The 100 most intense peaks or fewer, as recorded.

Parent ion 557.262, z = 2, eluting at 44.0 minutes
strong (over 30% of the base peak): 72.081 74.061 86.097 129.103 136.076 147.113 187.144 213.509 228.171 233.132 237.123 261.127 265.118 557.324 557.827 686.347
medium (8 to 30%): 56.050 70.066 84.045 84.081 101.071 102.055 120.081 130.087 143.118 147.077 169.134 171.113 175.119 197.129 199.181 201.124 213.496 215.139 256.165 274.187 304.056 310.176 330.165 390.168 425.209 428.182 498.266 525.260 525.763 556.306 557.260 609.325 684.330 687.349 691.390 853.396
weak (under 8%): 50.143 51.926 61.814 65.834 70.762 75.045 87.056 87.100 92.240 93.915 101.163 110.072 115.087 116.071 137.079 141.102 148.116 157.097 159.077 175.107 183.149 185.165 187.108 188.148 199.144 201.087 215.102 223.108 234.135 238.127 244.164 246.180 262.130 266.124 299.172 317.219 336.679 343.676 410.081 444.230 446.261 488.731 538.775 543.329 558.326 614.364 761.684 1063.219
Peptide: M[+15.9949]LEDYEAVK
Reliability: high, 99%
Other candidates: none in contention
Chemical formula: C48H76N10O18S
Monoisotopic mass: 1112.5060 Da
Bonds covered: 7 of 8
Protein: Eukaryotic translation initiation factor 3 subunit A (TIF32, J9VMY2)
Location: 718-726
Neutral mass: 1112.509 Da
Residues the ladder does not order: M1-L2
Matched peaks: 147.113 [y1 +K]; 246.180 [y2 +V]; 317.219 [y3 +A]; 446.261 [y4 +E]; 609.325 [y5 +Y]; 853.396 [y7 +ED]; 261.127 [b2 +M[+15.9949]L]; 390.168 [b3 +E]; 129.103 [y1-H2O]; 130.087 [y1-NH3]; 228.171 [y2-H2O]; 197.129 [b2-CH4SO]; 233.132 [a2]; 525.260 [p-CH4SO++]; 557.260 [p++]; 72.081 [imm(V)]; 84.045 [imm(E-H2O)]; 84.081 [imm(K-NH3)]; 86.097 [imm(L/I)]; 102.055 [imm(E)]; 136.076 [imm(Y)]; 87.100 [imm(L/I) isotope]; 137.079 [imm(Y) isotope]; 148.116 [y1 isotope]; 234.135 [a2 isotope]; 262.130 [b2 isotope]; 525.763 [p-CH4SO++ isotope]

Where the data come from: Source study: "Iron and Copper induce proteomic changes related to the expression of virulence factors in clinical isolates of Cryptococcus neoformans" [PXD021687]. Origin (species): Cryptococcus neoformans VNI. Recorded for this sample: strain: clinical isolate 2807 (VNI); material: cytoplasmic protein extract of yeast cells; medium: minimal medium. Proteolysis was carried out with trypsin. Measured on Q Exactive HF.